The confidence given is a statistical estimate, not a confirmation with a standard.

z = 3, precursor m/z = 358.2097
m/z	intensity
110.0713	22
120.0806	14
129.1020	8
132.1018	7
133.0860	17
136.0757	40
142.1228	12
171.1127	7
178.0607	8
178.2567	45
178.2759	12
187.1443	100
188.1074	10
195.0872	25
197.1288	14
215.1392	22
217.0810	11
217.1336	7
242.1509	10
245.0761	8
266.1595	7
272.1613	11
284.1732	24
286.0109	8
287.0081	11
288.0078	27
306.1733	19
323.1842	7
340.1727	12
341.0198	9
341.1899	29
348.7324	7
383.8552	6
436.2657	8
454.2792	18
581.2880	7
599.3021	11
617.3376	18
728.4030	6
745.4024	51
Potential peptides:
  ITLGAYLGHK, 0.99
Elemental formula: C50H81N13O13
Monoisotopic mass: 1071.6077 Da
Precursor error: -0.4 ppm
Backbone bonds with an ion: 6 of 9
From protein: Apoptosis regulator Bcl-2 (BCL2, P10415)
Stretches of unproven order: I1-T2, G4-A5, H9-K10
Interpreted peaks:
* 110.0713 = imm(H)
* 129.1020 = y1-H2O
* 136.0757 = imm(Y)
* 171.1127 = internal LG
* 187.1443 = a2
* 195.0872 = internal GH
* 197.1288 = b2-H2O
* 215.1392 = b2
* 242.1509 = internal LGA
* 266.1595 = y2-H2O
* 272.1613 = internal TLG
* 284.1732 = y2
* 323.1842 = y3-H2O
* 341.1899 = y3
* 436.2657 = y4-H2O
* 454.2792 = y4
* 617.3376 = y5
* 745.4024 = y7

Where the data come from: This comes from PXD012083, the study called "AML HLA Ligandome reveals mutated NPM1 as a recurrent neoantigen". The sample was obtained from Homo sapiens. Conditions of this sample: clinical group: acute myeloid leukemia; extract: HLA-bound peptides (immunoprecipitation). Prep note: protease digestion skipped. The technique used to fragment the peptides was HCD.